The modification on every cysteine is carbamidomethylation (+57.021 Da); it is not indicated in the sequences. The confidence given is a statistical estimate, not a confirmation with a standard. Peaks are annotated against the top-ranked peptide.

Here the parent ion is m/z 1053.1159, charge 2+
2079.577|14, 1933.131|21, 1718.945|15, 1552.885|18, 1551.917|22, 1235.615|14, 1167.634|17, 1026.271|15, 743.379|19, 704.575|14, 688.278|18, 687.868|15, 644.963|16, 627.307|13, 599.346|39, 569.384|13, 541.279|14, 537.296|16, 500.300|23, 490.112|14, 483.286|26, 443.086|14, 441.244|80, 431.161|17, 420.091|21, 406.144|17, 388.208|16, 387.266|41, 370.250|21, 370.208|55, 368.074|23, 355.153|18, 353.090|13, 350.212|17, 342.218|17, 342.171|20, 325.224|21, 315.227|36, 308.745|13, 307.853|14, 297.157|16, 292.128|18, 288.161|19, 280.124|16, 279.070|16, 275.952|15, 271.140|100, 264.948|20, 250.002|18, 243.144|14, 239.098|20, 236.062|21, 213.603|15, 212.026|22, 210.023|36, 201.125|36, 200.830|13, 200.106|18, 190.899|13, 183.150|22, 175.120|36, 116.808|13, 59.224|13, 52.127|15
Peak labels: 175.120 -> y1, 387.266 -> y3, 599.346 -> y5, 1551.917 -> y14, 271.140 -> b3, 370.208 -> b4, 441.244 -> b5, 1718.945 -> b17, 370.250 -> y3-NH3, 537.296 -> b6-NH3, 243.144 -> a3
Candidate: AAQVALPAVFTAPIRPDIVR [90%]
Modifications: none
Calculated monoisotopic mass: 2104.2157 Da
Matched intensity: 31%
Bonds covered: 7 of 19
From protein: Large ribosomal subunit protein uL4 C-terminal domain-containing protein (CHLRE_09g397697v5, A8J0I0)
Species: Chlamydomonas reinhardtii
Precursor neutral mass: 2104.217 Da
Order taken from the database: A1-Q3, P7-R15, P16-D17, I18-V19

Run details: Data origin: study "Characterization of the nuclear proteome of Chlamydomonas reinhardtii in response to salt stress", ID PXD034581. The biological material was derived from Chlamydomonas reinhardtii. Experimental condition: strain: CC-503 cw92 mt+; material: cells; extract: nuclear proteins; medium: TAP medium; time: 24 h. enzyme=trypsin. Data were collected on maXis.